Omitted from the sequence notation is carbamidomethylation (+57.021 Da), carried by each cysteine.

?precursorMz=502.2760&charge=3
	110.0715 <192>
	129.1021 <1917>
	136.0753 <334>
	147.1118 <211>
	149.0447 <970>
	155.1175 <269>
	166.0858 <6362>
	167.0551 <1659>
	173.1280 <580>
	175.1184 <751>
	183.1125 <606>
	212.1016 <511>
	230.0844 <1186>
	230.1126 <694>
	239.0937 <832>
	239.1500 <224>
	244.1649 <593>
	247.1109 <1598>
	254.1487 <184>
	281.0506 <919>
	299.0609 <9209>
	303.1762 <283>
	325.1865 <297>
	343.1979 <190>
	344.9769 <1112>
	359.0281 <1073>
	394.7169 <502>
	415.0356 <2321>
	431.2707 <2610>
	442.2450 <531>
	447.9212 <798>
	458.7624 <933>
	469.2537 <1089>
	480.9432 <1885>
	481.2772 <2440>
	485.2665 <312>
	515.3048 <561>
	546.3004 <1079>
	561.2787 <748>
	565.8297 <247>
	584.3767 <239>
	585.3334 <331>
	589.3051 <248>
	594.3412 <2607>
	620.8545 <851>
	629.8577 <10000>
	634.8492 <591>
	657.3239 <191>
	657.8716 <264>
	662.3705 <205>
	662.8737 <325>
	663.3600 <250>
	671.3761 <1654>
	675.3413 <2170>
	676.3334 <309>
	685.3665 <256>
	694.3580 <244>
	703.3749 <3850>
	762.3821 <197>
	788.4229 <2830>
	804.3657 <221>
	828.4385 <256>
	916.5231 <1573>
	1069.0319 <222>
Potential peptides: {"VM(ox)AGTLKLEDKQR": "99%"}
Mass error: -1.2 ppm; Cleavages seen: 12 of 12; From protein: Pescadillo homolog (PES1, O00541); Residues: 511-523; Taxon: Homo sapiens; Neutral mass: 1503.806 Da; Order not shown by the fragments: none
Fragment matches:
y1 175.12
y2 303.18
y3 431.27
y4 546.30
y5 675.34
y6 788.42
y6++ 394.72
y7 916.52
y7++ 458.76
y8++ 515.30
y9++ 565.83
y10++ 594.34
y11++ 629.86
y12++ 703.37
y12+++ 469.25
b2 247.11
b6 589.31
y5-H2O 657.32
y10-H2O++ 585.33
y11-H2O++ 620.85
y12-CH4SO++ 671.38
b2-CH4SO 183.11
b3-CH4SO 254.15
parent-CH4SO+++ 480.94
int(AGT-H2O) 212.10
int(AGT) 230.11
int(AGTL) 343.20
parent-CH4SO+++ iso1 481.28

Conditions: This one is from Homo sapiens. enzyme=trypsin. Spectra were acquired by HCD fragmentation.